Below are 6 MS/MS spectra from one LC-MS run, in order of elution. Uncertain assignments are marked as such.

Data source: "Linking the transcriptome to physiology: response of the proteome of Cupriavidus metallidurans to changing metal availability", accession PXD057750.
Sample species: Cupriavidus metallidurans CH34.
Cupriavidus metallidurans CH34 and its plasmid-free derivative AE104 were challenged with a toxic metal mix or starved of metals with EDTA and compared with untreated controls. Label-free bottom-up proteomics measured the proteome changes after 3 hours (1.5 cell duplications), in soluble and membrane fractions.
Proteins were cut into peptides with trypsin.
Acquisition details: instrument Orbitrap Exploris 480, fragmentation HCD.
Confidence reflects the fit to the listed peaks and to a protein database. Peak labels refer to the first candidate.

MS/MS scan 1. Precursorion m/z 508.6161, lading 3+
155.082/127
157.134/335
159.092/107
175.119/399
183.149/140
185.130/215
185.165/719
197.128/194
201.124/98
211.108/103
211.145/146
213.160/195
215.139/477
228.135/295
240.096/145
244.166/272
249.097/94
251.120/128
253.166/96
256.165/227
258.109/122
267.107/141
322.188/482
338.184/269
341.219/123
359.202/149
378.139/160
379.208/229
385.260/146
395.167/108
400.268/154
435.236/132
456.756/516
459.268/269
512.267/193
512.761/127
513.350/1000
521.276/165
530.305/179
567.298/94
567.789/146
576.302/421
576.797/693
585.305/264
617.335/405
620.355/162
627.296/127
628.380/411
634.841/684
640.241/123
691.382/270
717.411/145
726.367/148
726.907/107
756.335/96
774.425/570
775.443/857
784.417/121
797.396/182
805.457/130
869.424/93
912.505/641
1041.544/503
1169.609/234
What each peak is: 157.13 (AL-CO internal), 185.13 (AL internal), 185.17 (LV-CO internal), 213.16 (LV internal), 228.14 (VQ internal), 240.10 (QE-H2O internal), 244.17 (y(2)), 249.10 (EH-H2O internal), 256.17 (b(3)), 258.11 (QE internal), 267.11 (EH internal), 341.22 (LVQ internal), 395.17 (QEH internal), 400.27 (y(3)), 456.76 (y(7)++), 512.27 (y(8)-H2O++), 512.76 (y(8)-NH3++), 513.35 (y(4)), 521.28 (y(8)++), 576.30 (y(9)-H2O++), 576.80 (y(9)-NH3++), 585.31 (y(9)++), 628.38 (y(5)), 634.84 (y(10)++), 691.38 (y(11)++), 726.91 (y(12)++), 775.44 (y(6)), 912.51 (y(7)), 1041.54 (y(8)), 1169.61 (y(9))
Rank 1: AALVQEHFDLRPK
Confidence: 0.99
Competing matches: none close
Modified residues: none
Taxon: Cupriavidus metallidurans
Cleavage: one end was not made by the enzyme
Order not shown by the fragments: P12-K13

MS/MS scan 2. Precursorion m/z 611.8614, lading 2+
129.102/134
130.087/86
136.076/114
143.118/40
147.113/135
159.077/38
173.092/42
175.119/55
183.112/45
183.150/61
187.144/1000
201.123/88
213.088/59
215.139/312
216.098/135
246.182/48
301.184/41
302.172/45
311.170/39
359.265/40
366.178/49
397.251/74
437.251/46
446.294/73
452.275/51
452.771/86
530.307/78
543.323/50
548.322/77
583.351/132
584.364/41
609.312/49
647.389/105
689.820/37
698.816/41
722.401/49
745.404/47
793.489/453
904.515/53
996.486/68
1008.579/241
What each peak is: 129.10 (y(1)-H2O), 130.09 (y(1)-NH3), 147.11 (y(1)), 183.11 (LS-H2O internal), 187.14 (a(2)), 201.12 (LS internal), 215.14 (b(2)), 216.10 (SQ internal), 246.18 (y(2)), 302.17 (b(3)), 359.27 (y(3)), 397.25 (y(7)++), 437.25 (HSLV internal), 446.29 (y(4)), 452.28 (y(8)-H2O++), 452.77 (y(8)-NH3++), 548.32 (PIHSL internal), 583.35 (y(5)), 647.39 (PIHSLV internal), 793.49 (y(7)), 904.52 (y(8)-NH3), 1008.58 (y(9))
Rank 1: TLSQPIHSLVK
Confidence: 0.99
Competing matches: none close
Modified residues: none
Taxon: Cupriavidus metallidurans
Cleavage: one end was not made by the enzyme
Order not shown by the fragments: T1-L2, P5-I6

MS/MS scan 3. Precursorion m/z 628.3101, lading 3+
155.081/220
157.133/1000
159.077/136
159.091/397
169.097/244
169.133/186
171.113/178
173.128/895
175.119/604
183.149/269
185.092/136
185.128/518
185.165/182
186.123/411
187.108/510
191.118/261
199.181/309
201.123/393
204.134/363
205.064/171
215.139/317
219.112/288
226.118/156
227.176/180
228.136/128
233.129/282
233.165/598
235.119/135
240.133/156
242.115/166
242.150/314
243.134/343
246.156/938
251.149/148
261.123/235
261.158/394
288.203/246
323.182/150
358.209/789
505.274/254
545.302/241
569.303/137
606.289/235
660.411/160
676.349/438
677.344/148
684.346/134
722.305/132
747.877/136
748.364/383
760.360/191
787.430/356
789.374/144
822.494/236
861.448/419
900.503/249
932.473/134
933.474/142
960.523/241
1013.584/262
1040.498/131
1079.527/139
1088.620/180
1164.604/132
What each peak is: 157.13 (a(2)), 175.12 (y(1)), 185.13 (b(2)), 242.15 (b(3)), 246.16 (y(2)), 545.30 (y(5)), 676.35 (y(6)), 747.88 (y(14)++), 861.45 (y(7)), 960.52 (y(8)), 1164.60 (y(10))
Rank 1: ALGM[+15.9949]GASDGFVK[+57.0215]MLADAR
Confidence: 0.90
Competing matches: none close
Modified residues: oxidation on M4 and carbamidomethylation on K12
Taxon: Cupriavidus metallidurans
Order not shown by the fragments: A1-L2, G5-D8, G9-F10, L14-D16

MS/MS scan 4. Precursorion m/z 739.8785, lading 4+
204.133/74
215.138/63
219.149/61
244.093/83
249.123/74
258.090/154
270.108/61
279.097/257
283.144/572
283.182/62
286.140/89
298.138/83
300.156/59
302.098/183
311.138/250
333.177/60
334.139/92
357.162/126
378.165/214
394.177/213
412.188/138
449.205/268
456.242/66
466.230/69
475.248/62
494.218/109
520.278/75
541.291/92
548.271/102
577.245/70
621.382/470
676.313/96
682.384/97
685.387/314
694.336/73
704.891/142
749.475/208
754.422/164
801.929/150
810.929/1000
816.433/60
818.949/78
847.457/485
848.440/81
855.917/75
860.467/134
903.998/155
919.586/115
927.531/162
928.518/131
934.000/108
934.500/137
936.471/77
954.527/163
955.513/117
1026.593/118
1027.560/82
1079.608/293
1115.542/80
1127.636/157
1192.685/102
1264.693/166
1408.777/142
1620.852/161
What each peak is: 244.09 (GAD internal), 302.10 (DGE internal), 333.18 (y(3)), 334.14 (GEF internal), 378.17 (VYD internal), 449.21 (b(4)), 475.25 (y(5)), 494.22 (PC[+57.0215]VH internal), 520.28 (a(5)), 548.27 (b(5)), 682.38 (y(13)++), 685.39 (y(7)), 694.34 (PC[+57.0215]VHTV internal), 801.93 (y(15)-H2O++), 810.93 (y(15)++), 860.47 (y(16)++), 927.53 (y(9)), 934.00 (y(17)++), 934.50 (y(17)++ iso1), 1026.59 (y(10)), 1127.64 (y(11)), 1264.69 (y(12)), 1620.85 (y(15))
Rank 1: AVYDVLGADGEFVPC[+57.0215]VHTVGK[+57.0215]PLAAGEK
Confidence: 0.40
Competing matches: none close

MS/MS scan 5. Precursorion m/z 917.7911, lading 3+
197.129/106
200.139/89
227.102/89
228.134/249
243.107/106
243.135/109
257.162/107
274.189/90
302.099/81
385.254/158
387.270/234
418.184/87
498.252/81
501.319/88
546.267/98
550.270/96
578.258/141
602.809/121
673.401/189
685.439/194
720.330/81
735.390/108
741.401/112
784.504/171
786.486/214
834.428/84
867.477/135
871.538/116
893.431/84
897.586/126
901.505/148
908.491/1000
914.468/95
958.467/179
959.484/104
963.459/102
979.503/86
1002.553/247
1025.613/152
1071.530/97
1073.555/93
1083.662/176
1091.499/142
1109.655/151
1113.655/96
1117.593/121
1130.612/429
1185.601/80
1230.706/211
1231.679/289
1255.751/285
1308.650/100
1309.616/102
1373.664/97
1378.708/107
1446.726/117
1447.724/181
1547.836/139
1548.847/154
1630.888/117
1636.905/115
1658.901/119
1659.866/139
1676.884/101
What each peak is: 257.16 (y(2)-NH3), 274.19 (y(2)), 302.10 (ADD internal), 387.27 (y(3)), 418.18 (b(3)), 673.40 (y(6)), 741.40 (b(6)), 786.49 (y(7)), 901.51 (y(8)), 958.47 (b(8)), 1002.55 (y(9)), 1071.53 (b(9)), 1130.61 (y(11)), 1231.68 (y(12)), 1378.71 (y(13))
Rank 1: M[+15.9949]NRPLLGC[+57.0215]IADDFTGATDLANTLVR isolated at M+1
Confidence: 0.98
Competing matches: none close
Modified residues: oxidation on M1 and carbamidomethylation on C8
Taxon: Cupriavidus metallidurans
Order not shown by the fragments: M1-R3, P4-L6, G7-C8, A10-D12, G15-A16, A20-T22, V24-R25

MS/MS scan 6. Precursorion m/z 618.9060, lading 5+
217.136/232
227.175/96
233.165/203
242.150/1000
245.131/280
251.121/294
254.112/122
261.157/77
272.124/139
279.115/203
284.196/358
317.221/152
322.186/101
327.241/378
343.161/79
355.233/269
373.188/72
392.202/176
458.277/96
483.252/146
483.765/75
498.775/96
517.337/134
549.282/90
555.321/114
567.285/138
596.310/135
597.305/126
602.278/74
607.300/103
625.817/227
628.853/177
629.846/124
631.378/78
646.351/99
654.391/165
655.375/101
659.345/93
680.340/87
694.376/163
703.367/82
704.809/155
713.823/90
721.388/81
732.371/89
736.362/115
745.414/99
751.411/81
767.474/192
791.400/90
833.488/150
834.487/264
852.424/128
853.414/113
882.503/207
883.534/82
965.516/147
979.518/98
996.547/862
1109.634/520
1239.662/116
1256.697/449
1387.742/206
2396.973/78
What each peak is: 322.19 (y(2)), 483.25 (y(8)++), 596.31 (y(4)), 597.31 (y(10)++), 625.82 (y(11)++), 732.37 (y(14)++), 791.40 (b(7)), 852.42 (y(7)), 853.41 (y(16)-NH3++), 965.52 (y(8))
Rank 1: GKYEALQ[+0.9840]WLMFQMGGVGPMLGQAHHFR
Confidence: 0.50
Competing matches: GKYEALQWLMFQMGGVGPMLGQAHHFR isolated at M+1 (prob. 0.40)
Taxon: Cupriavidus metallidurans